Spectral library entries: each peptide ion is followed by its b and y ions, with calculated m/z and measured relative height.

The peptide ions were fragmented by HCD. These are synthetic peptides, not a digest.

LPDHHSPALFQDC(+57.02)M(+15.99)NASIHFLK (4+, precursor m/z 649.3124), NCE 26
813.87[999] [y13++]
827.72[999] [y21+++]
428.21[749] [b8++]
744.44[649] [y6]
484.75[599] [b9++]
636.64[549] [y16+++]
558.29[500] [b10++]
676.31[450] [y11++]
679.83[450] [b12++]
542.92[400] [y13+++]
870.42[400] [y14++]
954.46[400] [y16++]
855.41[350] [b8]
929.52[350] [y8]
968.49[350] [b9]
687.32[300] [b6]
740.34[300] [y12++]
815.48[300] [y7]
407.27[250] [y3]
618.80[250] [y10++]
622.31[250] [b11++]
890.38[250] [b15++]
147.11[200] [y1]
617.60[200] [b16+++]
759.84[200] [b13++]
833.36[200] [b14++]
344.16[150] [b6++]
260.20[100] [y2]
392.69[100] [b7++]
657.41[100] [y5]
795.37[100] [y20+++]
600.29[50] [b5]
757.03[50] [y19+++]

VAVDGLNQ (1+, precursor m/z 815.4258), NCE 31
261.12[999] [y2]
385.21[629] [b4]
171.11[549] [b2]
442.23[260] [b5]
147.08[250] [y1]
555.31[240] [b6]
270.18[230] [b3]
669.36[180] [b7]
431.22[100] [y4]
645.32[80] [y6]
374.20[70] [y3]
546.25[70] [y5]

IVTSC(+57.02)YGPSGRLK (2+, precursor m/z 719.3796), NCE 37
714.43[999] [y7]
1225.60[789] [y11]
213.16[559] [b2]
1124.55[500] [y10]
877.49[480] [y8]
1037.52[370] [y9]
657.40[350] [y6]
314.21[130] [b3]
519.26[120] [y9++]
613.30[120] [y11++]
562.78[110] [y10++]
147.11[100] [y1]
439.25[100] [y8++]
473.32[100] [y4]
357.72[90] [y7++]

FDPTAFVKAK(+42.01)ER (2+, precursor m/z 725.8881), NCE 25
594.84[999] [y10++]
673.40[70] [y5]
919.54[70] [y7]
652.35[60] [y11++]
772.47[50] [y6]
545.30[40] [y4]
778.38[40] [b7]
532.24[30] [b5]
679.31[30] [b6]
990.57[30] [y8]
263.10[20] [b2]
495.79[20] [y8++]
1188.67[20] [y10]
474.27[10] [y3]
546.31[10] [y9++]
1091.62[10] [y9]

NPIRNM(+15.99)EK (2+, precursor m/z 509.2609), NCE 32
452.24[999] [y7++]
147.11[266] [y1]
693.33[178] [y5]
871.41[133] [b7]
806.42[111] [y6]
212.10[67] [b2]
276.16[67] [y2]
325.19[67] [b3]
403.71[67] [y6++]
481.29[67] [b4]
537.23[67] [y4]
903.47[67] [y7]
595.33[44] [b5]
423.19[22] [y3]

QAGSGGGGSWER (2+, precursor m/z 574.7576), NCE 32
949.41[999] [y10]
805.36[939] [y8]
748.34[669] [y7]
691.32[450] [y6]
175.12[430] [y1]
200.10[300] [b2]
892.39[280] [y9]
634.29[240] [y5]
1020.45[230] [y11]
577.27[170] [y4]
490.24[160] [y3]
304.16[150] [y2]
257.12[70] [b3]
446.70[60] [y9++]
374.67[40] [y7++]
403.18[40] [y8++]
344.16[30] [b4]
346.16[20] [y6++]

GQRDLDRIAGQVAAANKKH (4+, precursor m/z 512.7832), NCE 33
605.82[999] [b11++]
156.08[360] [y1]
655.35[330] [b12++]
690.87[190] [b13++]
513.28[170] [b9++]
668.38[170] [y6]
541.79[160] [b10++]
597.35[100] [y5]
726.39[100] [b14++]
739.42[80] [y7]
526.31[70] [y4]
186.09[50] [b2]
284.17[50] [y2]
299.18[50] [y5++]
334.70[50] [y6++]
512.29[50] [y10++]
631.69[50] [b18+++]
370.21[40] [y7++]
685.33[40] [b6]
412.27[30] [y3]
421.22[30] [b7++]
457.22[30] [b4]
761.91[30] [b15++]
818.93[30] [b16++]
882.98[30] [b17++]
263.66[20] [y4++]
404.21[20] [b11+++]
531.31[20] [y15+++]
419.75[10] [y8++]

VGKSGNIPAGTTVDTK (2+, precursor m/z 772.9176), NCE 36
889.46[999] [y9]
248.16[320] [y2]
656.37[200] [b7]
721.37[150] [y7]
363.19[130] [y3]
147.11[100] [y1]
543.29[100] [b6]
563.30[100] [y5]
1002.55[80] [y10]
1260.64[80] [y13]
285.19[70] [b3]
462.26[70] [y4]
792.41[70] [y8]
1173.61[60] [y12]
429.25[50] [b5]
664.35[40] [y6]
694.87[30] [y14++]
723.38[30] [y15++]
157.10[20] [b2]
1116.59[20] [y11]

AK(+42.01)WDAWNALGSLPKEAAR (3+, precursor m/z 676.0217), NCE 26
892.96[999] [y16++]
242.15[330] [b2]
799.92[310] [y15++]
742.40[140] [y14++]
706.89[120] [y13++]
928.52[110] [y9]
671.38[70] [y6]
613.85[60] [y12++]
1041.61[40] [y10]
428.23[30] [b3]
1112.64[30] [y11]
1226.69[30] [y12]
464.76[20] [y9++]
556.82[20] [y11++]
784.47[20] [y7]
871.50[20] [y8]
317.19[10] [y3]
336.20[10] [y6++]
493.23[10] [b8++]
521.31[10] [y10++]
543.26[10] [b4]

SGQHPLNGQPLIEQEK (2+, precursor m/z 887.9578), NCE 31
856.48[999] [y7]
410.18[909] [b4]
1365.74[739] [y12]
919.44[659] [b9]
533.26[430] [y4]
1242.66[250] [b12]
404.21[180] [y3]
646.34[170] [y5]
1155.60[110] [y10]
751.90[100] [y13++]
1129.57[100] [b11]
276.16[70] [y2]
683.37[60] [y12++]

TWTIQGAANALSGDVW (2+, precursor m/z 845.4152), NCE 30
205.10[999] [y1]
288.13[569] [b2]
1014.50[569] [b10]
304.17[460] [y2]
389.18[450] [b3]
563.25[150] [y5]
758.38[140] [b7]
943.46[140] [b9]
630.32[130] [b5]
829.42[130] [b8]
676.33[110] [y6]
1127.58[110] [b11]
1386.66[80] [b14]
502.27[70] [b4]
687.35[50] [b6]
476.21[40] [y4]

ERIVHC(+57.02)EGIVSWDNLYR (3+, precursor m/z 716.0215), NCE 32
491.23[999] [b8++]
953.45[569] [y7]
1052.52[350] [y8]
635.36[340] [b5]
462.72[250] [b7++]
565.31[210] [y4]
547.77[190] [b9++]
680.34[170] [y5]
866.42[170] [y6]
398.20[160] [b6++]
498.30[160] [b4]
981.46[130] [b8]
175.12[120] [y1]
1222.62[110] [y10]
318.18[70] [b5++]
597.31[70] [b10++]
1094.54[70] [b9]
1165.60[50] [y9]
286.15[40] [b2]
338.18[40] [y2]
1351.66[40] [y11]
477.23[30] [y7++]
583.30[30] [y9++]
640.82[30] [b11++]
795.39[30] [b6]
399.24[20] [b3]
451.27[20] [y3]
848.40[20] [b14++]
924.44[20] [b7]
1193.61[20] [b10]
1511.69[10] [y12]

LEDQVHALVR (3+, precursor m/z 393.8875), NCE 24
469.26[999] [y8++]
533.79[999] [y9++]
595.37[450] [y5]
458.31[290] [y4]
298.19[170] [y5++]
694.44[150] [y6]
243.13[140] [b2]
347.72[90] [y6++]
387.27[90] [y3]
175.12[80] [y1]
411.75[80] [y7++]
274.19[40] [y2]
822.49[20] [y7]
361.68[10] [b6++]
793.38[10] [b7]

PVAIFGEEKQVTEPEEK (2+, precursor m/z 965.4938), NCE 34
268.17[999] [b3]
502.25[609] [y4]
197.13[420] [b2]
381.25[230] [b4]
276.16[190] [y2]
1402.67[160] [y12]
1549.74[160] [y13]
732.34[120] [y6]
867.43[90] [y15++]
831.41[80] [y7]
775.37[70] [y13++]
1216.61[70] [y10]
1428.74[70] [b13]
147.11[60] [y1]
631.29[60] [y5]
959.47[60] [y8]
1087.56[60] [y9]
1198.65[60] [b11]
714.38[50] [b7]
843.42[50] [b8]
1099.58[50] [b10]
405.20[40] [y3]
528.32[40] [b5]
1662.82[40] [y14]
701.84[30] [y12++]
831.91[30] [y14++]
971.52[30] [b9]
1345.65[30] [y11]
585.34[20] [b6]
916.97[20] [y16++]
1733.86[20] [y15]